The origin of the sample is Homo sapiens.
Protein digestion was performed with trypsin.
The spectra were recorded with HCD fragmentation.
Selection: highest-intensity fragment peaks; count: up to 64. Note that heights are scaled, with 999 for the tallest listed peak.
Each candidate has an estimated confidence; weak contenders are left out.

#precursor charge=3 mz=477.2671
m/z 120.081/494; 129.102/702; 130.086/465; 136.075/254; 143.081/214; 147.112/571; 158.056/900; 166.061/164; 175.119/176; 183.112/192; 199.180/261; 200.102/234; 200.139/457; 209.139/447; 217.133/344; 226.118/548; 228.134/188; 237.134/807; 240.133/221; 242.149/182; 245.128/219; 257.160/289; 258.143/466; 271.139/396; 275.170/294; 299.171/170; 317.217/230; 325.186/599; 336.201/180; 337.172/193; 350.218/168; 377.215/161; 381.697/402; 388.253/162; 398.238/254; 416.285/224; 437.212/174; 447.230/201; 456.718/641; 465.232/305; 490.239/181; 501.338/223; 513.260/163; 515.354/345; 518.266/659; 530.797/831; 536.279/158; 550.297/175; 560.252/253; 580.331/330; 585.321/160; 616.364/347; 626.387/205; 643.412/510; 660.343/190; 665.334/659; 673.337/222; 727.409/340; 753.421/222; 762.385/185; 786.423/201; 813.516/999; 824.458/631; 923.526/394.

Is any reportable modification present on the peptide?
Modified: yes (carbamylation on the N-terminus).

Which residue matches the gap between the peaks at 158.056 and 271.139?
The gap amounts to 113.083; the matching residue is leucine or isoleucine (L/I) at residue mass 113.084.

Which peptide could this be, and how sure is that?
(+43.01)-NLVHVAHDLIQK (99%)

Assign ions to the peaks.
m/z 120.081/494 ?; 129.102/702 y1-H2O; 130.086/465 y1-NH3; 136.075/254 ?; 143.081/214 ?; 147.112/571 y1; 158.056/900 b1; 166.061/164 ?; 175.119/176 ?; 183.112/192 ?; 199.180/261 ?; 200.102/234 ?; 200.139/457 ?; 209.139/447 ?; 217.133/344 ?; 226.118/548 ?; 228.134/188 ?; 237.134/807 ?; 240.133/221 ?; 242.149/182 ?; 245.128/219 ?; 257.160/289 y2-H2O; 258.143/466 y2-NH3; 271.139/396 b2; 275.170/294 y2; 299.171/170 ?; 317.217/230 ?; 325.186/599 ?; 336.201/180 int(VHV); 337.172/193 ?; 350.218/168 int(LVH); 377.215/161 y6(2+); 381.697/402 ?; 388.253/162 y3; 398.238/254 ?; 416.285/224 ?; 437.212/174 int(AHDL); 447.230/201 ?; 456.718/641 b8-NH3(2+); 465.232/305 b8(2+); 490.239/181 b4-NH3; 501.338/223 y4; 513.260/163 b9-NH3(2+); 515.354/345 ?; 518.266/659 ?; 530.797/831 y9(2+); 536.279/158 ?; 550.297/175 ?; 560.252/253 ?; 580.331/330 y10(2+); 585.321/160 ?; 616.364/347 y5; 626.387/205 ?; 643.412/510 ?; 660.343/190 b6-NH3; 665.334/659 ?; 673.337/222 ?; 727.409/340 ?; 753.421/222 y6; 762.385/185 ?; 786.423/201 ?; 813.516/999 ?; 824.458/631 y7; 923.526/394 y8.

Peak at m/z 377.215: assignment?
The peak at m/z 377.215 belongs to y6(2+), i.e. the last 6 residues (HDLIQK), charge 2+.